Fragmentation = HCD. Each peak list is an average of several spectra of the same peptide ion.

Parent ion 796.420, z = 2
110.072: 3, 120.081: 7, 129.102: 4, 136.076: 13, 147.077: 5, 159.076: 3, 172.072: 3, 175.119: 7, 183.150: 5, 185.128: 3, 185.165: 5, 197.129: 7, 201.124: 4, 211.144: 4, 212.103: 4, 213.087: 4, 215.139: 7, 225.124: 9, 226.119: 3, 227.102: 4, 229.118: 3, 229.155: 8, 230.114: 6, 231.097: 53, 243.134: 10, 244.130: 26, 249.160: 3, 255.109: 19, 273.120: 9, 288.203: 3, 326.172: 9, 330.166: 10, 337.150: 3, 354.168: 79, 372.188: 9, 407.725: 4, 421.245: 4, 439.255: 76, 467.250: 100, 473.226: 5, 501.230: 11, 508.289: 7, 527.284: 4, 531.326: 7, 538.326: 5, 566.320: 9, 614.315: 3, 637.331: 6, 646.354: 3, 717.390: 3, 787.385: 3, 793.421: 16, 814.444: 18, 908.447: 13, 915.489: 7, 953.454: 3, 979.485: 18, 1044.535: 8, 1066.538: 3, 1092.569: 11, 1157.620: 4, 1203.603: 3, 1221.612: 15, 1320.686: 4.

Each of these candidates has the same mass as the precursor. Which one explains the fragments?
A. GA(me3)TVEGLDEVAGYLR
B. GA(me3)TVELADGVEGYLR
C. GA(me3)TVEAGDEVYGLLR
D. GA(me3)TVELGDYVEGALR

Candidate B. b and y ions matched: 6 for A, 10 for B, 5 for C and 6 for D.

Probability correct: 0.99
Peak identities:
ion	m/z
y1	175.119
y2	288.203
y4	508.289
y5	637.331
y7	793.421
y8	908.447
y9	979.485
y10	1092.569
y11	1221.612
y12	1320.686
y11-H2O	1203.603
b11-H2O	1066.538
Y immonium	136.076